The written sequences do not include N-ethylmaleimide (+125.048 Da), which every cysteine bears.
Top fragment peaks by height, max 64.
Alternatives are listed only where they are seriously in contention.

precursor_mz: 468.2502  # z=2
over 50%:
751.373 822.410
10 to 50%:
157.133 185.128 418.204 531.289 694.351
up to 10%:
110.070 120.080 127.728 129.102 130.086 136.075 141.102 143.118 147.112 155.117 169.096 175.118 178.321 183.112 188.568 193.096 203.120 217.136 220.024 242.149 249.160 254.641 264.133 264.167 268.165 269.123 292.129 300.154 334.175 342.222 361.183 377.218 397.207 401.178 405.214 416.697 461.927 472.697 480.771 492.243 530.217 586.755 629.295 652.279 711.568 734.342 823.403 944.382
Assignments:
immonium Y	136.075
a2	157.133
y1	175.118
b2	185.128
b3	242.149
internal AGY	292.129
internal GYL	334.175
y3	361.183
a4	377.218
y4-NH3	401.178
b4	405.214
y4	418.204
y5	531.289
y6	694.351
y7-NH3	734.342
y7	751.373
y8	822.410
Suggested sequence: IAGYLGGER (0.99)
PTMs: none; Molecular formula: C41H66N12O13; Monoisotopic mass: 934.4872 Da; Precursor error: -1.5 ppm; Share of listed intensity explained: 78%; Backbone bonds with an ion: 7 of 8; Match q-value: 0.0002

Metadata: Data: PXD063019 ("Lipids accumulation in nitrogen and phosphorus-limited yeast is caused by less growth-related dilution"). Species listed for the study: Yarrowia lipolytica and Rhodotorula toruloides. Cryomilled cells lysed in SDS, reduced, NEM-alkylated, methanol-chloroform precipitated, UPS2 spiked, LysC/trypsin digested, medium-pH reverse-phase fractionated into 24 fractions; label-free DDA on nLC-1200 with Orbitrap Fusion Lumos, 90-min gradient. The protease here was trypsin. Fragmentation = HCD.